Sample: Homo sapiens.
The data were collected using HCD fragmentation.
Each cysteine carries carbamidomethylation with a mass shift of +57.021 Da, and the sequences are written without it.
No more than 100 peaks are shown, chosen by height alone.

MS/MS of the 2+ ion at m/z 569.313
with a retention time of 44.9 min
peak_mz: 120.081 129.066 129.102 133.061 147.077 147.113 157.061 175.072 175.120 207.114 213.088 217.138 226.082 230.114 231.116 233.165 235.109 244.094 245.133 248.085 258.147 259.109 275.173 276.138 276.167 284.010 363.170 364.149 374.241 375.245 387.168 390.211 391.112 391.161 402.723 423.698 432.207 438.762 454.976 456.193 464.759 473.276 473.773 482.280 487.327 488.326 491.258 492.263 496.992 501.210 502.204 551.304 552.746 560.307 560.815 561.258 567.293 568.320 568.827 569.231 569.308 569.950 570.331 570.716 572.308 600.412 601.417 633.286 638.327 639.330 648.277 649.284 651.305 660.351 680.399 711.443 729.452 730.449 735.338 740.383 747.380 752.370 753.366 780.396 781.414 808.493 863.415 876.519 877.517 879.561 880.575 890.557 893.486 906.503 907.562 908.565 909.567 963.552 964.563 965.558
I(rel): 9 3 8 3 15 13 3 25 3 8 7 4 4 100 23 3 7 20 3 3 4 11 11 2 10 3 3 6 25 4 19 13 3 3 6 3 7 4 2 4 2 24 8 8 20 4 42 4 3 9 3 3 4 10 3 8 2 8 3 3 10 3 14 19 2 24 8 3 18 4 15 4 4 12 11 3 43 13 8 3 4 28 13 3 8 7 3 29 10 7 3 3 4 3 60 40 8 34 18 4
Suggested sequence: SSSFELIVQK
Conf.: 99%
Formula: C51H84N12O17 | Calculated mass: 1136.6077 Da | Taxon: Homo sapiens | Stretches of unproven order: none
Interpreted peaks:
ion	m/z
y1 +K	147.113
y2 +Q	275.173
y3 +V	374.241
y4 +I	487.327
y5 +L	600.412
y6 +E	729.452
y7 +F	876.519
y7 2+	438.762
y8 +S	963.552
y8 2+	482.280
b2 +SS	175.072
b6	651.305
y1-H2O	129.102
y2-NH3	258.147
y6-H2O	711.443
y8-H2O 2+	473.276
b2-H2O	157.061
b3-H2O	244.094
b4-H2O	391.161
b6-H2O	633.286
a2	147.077
precursor-H2O 2+	560.307
precursor 2+	569.308
int SFE	364.149
F immonium	120.081
y3 M+1	375.245
y8-H2O 2+ M+1	473.773
y4 M+1	488.326
y5 M+1	601.417
y6 M+1	730.449
y7 M+1	877.517
y8 M+1	964.563